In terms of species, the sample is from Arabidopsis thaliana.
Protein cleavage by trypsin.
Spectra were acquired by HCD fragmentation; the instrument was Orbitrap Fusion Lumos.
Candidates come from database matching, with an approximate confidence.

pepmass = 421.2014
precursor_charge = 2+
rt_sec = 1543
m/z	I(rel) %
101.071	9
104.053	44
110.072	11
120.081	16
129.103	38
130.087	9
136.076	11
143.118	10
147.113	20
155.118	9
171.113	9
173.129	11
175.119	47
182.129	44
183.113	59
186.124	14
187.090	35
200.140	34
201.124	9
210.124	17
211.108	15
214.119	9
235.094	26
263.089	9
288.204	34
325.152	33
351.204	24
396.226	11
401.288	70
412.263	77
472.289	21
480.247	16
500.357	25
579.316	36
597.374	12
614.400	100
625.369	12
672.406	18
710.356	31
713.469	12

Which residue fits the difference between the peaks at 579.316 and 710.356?
Delta = 131.040; match: methionine (M) (residue mass 131.040).

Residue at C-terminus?
Lysine, written K.

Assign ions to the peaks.
ion	m/z
immonium M	104.053
immonium F	120.081
y_1-H2O+	129.103
y_1-NH3+	130.087
y_1+	147.113
a_2+	235.094
b_2+	263.089
y_3+	351.204
y_4+	480.247
y_5+	579.316
y_6+	710.356

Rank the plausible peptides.
MMVEGFK
Confidence in the match: very strong
Another precursor seems to contribute: QVNVLLR, 2+, precursor 421.27. Ions: y_1+ 175.119, y_2+ 288.204, y_3+ 401.288, y_4+ 500.357, y_5+ 614.400, y_6+ 713.469